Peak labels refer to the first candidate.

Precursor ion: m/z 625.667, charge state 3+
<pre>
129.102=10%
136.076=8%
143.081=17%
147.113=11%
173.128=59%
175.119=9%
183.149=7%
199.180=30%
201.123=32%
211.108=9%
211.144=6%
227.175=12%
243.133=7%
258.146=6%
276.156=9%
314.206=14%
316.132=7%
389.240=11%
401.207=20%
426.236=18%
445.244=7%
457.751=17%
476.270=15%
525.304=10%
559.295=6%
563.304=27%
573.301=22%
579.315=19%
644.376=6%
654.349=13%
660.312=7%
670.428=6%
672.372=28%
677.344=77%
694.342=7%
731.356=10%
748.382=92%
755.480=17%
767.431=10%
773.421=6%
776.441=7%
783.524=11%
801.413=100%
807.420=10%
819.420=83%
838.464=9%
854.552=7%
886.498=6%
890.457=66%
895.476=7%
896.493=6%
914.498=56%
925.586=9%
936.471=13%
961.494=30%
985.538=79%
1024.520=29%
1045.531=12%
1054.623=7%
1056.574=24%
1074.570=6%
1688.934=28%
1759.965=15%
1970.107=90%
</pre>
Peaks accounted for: 147.113 is y(1), 276.156 is y(2), 389.240 is y(3), 476.270 is y(4), 563.304 is y(5), 677.344 is y(6), 748.382 is y(7), 819.420 is y(8), 890.457 is y(9), 961.494 is y(10), 1074.570 is y(11), 445.244 is b(4), 573.301 is b(5), 672.372 is b(6), 801.413 is b(7), 914.498 is b(8), 985.538 is b(9), 1056.574 is b(10), 129.102 is y(1)-18, 258.146 is y(2)-18, 660.312 is y(6)-17, 731.356 is y(7)-17, 401.207 is y(8)-18^2, 807.420 is y(16)-17^2, 896.493 is b(8)-18, 644.376 is a(6), 773.421 is a(7), 886.498 is a(8), 143.081 is internal-AA, 173.128 is internal-SL-28, 201.123 is internal-SL, 243.133 is internal-EL, 426.236 is internal-PSLQ, 525.304 is internal-PSLQV, 654.349 is internal-PSLQVE
ID: FPSLQVELAAAANSSLEK
Est. probability: 0.98
Chemical formula: C83H135N21O28
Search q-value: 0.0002
Observed mass: 1873.979 Da

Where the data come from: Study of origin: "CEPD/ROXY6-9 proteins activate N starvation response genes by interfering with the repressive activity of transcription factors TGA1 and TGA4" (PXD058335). Organism(s): Arabidopsis thaliana. Roots labeled with 150 µM biotin for 1 h; streptavidin bead enrichment of biotinylated proteins, SDS-PAGE in-gel trypsin digest, C18 StageTip cleanup; nanoLC-MS/MS on Q Exactive HF, DDA top10 HCD. Recorded for this sample: strain: Col-0; material: root; treatment: biotin 150 µM, 1 h; extract: streptavidin pull-down of biotinylated proteins. Proteolysis: trypsin. MS instrument: Q Exactive HF. Fragment m/z values are singly charged equivalents where a charge could be assigned, and as recorded otherwise.